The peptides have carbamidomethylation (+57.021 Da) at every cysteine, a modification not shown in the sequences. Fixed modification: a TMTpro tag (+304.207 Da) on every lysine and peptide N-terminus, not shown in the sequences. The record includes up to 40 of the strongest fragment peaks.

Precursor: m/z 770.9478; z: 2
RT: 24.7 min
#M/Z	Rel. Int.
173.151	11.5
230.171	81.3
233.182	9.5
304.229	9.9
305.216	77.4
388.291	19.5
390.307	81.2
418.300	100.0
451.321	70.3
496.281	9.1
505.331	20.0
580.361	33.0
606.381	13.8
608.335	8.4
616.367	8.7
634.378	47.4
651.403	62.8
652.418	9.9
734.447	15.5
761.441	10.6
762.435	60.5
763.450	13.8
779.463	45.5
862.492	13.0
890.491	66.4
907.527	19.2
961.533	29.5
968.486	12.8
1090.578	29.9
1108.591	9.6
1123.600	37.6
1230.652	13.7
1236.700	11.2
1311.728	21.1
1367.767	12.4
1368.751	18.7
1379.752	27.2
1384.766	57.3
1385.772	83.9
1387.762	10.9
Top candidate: ISEQQAEK
Conf.: 99%
Modified residues: only the fixed ones | Formula: C54[13C]14H115N13[15N]4O22 | Error: +3.7 ppm | Explained intensity: 63% | Bond coverage: 7 of 7 | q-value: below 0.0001 | Protein match: Mitochondrial adenyl nucleotide antiporter SLC25A25 (Slc25a25, A2ASZ8) | Protein's organism: Mus musculus | Order not fixed by the main ion series: none
Peaks accounted for:
| m/z | ion |
|---|---|
| 451.321 | y1 |
| 580.361 | y2 |
| 651.403 | y3 |
| 779.463 | y4 |
| 907.527 | y5 |
| 1123.600 | y7 |
| 418.300 | b1 |
| 505.331 | b2 |
| 634.378 | b3 |
| 762.435 | b4 |
| 890.491 | b5 |
| 961.533 | b6 |
| 1090.578 | b7 |
| 761.441 | y4-H2O |
| 616.367 | b3-H2O |
| 390.307 | a1 |
| 606.381 | a3 |
| 305.216 | cleaved tag |

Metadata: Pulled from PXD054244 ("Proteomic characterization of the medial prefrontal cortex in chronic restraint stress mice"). The sample was sourced from Mus musculus. Digestion enzyme: trypsin. Note that the instrument was Orbitrap Fusion Lumos.